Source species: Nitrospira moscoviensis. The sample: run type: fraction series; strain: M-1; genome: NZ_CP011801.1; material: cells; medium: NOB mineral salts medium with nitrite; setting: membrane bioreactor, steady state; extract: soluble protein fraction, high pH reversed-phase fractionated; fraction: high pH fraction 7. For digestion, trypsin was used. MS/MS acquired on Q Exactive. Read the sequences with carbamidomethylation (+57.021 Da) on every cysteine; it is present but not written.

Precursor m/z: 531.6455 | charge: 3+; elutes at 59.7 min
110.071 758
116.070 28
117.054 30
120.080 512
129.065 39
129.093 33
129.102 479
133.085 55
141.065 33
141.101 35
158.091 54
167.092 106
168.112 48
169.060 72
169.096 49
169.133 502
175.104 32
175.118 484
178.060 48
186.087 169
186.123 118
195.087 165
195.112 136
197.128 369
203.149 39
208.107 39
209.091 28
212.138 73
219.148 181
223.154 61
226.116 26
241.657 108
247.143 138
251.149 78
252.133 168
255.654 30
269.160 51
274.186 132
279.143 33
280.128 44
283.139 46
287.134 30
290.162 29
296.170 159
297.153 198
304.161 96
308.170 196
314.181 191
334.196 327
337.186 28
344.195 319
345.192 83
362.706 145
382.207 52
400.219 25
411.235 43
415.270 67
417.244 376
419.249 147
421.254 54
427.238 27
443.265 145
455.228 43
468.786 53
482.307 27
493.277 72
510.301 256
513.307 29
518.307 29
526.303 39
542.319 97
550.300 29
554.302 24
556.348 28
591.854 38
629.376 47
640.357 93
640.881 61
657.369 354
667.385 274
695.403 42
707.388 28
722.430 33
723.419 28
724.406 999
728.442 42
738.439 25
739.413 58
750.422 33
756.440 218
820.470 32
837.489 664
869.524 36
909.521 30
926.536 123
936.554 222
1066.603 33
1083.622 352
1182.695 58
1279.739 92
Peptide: KGQPVFVLGHLLER
Assignment confidence: near certain, 99%
Other contenders: nothing close
Precursor mass error: -3.2 ppm; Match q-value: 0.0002; Protein: Uncharacterized protein (NITMOv2_2093, A0A0K2GC31); Protein's organism: Nitrospira moscoviensis; Measured neutral mass: 1591.915 Da
Ion assignments:
mz,ion
175.118,y1
304.161,y2
417.244,y3
667.385,y5
334.196,y5²⁺
724.406,y6
362.706,y6²⁺
837.489,y7
419.249,y7²⁺
936.554,y8
468.786,y8²⁺
1083.622,y9
542.319,y9²⁺
1182.695,y10
591.854,y10²⁺
1279.739,y11
186.123,b2
314.181,b3
411.235,b4
510.301,b5
255.654,b5²⁺
657.369,b6
756.440,b7
869.524,b8
926.536,b9
158.091,y1-NH3
287.134,y2-NH3
400.219,y3-NH3
513.307,y4-NH3
707.388,y6-NH3
820.470,y7-NH3
1066.603,y9-NH3
695.403,y12-H2O²⁺
168.112,b2-H2O
169.096,b2-NH3
296.170,b3-H2O
297.153,b3-NH3
493.277,b5-NH3
247.143,b5-NH3²⁺
739.413,b7-NH3
909.521,b9-NH3
482.307,a5
629.376,a6
728.442,a7
167.092,internal GH-CO
169.133,internal PV-CO
186.087,internal GQ
195.087,internal GH
197.128,internal PV
223.154,internal HL-CO
226.116,internal QP
251.149,internal HL
283.139,internal GQP
308.170,internal LGH
344.195,internal PVF
382.207,internal GQPV
421.254,internal LGHL
443.265,internal PVFV
556.348,internal PVFVL
110.071,imm. H
120.080,imm. F